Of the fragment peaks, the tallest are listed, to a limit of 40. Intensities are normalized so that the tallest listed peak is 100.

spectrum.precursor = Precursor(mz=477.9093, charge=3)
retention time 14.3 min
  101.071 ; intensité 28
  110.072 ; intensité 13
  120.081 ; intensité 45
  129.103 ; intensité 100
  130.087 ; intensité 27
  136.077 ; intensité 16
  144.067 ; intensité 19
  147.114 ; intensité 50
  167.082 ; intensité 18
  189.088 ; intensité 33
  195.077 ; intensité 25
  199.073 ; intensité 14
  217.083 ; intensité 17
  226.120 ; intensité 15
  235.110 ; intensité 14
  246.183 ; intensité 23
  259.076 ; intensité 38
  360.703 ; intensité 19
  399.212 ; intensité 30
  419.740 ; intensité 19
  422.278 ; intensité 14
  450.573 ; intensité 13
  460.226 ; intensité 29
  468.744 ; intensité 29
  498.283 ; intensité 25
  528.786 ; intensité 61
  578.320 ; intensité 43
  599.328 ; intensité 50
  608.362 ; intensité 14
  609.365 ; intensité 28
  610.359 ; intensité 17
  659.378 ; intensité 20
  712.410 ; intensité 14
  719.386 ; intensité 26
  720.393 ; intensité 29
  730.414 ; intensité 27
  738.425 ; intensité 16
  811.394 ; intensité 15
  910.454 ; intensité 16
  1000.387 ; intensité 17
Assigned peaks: 147.114 y(1) +K | 246.183 y(2) +V | 528.786 y(9)++ | 578.320 y(10)++ +V | 129.103 y(1)-H2O | 130.087 y(1)-NH3 | 399.212 y(6)-NH3++ | 259.076 b(2)-H2O | 101.071 immonium Q
Putative peptide: EM[+15.9949]VGQGRPWEVK [highly likely, 90%]
PTMs: oxidation on M2 | Monoisotopic mass: 1430.6976 Da | Precursor mass error: +5.9 ppm | Bonds covered: 4 of 11 | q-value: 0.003 | Protein: NADH-quinone oxidoreductase subunit G 2 (DEACI_0614, A0A8S0VWC8) | Species: Acididesulfobacillus acetoxydans | Order taken from the database: E1-M2, G4-E10

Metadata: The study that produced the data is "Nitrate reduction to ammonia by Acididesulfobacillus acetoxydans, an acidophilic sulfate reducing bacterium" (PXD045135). Species: Acididesulfobacillus acetoxydans. The peptides come from proteins digested with trypsin. Acquisition: HCD on Orbitrap Exploris 480.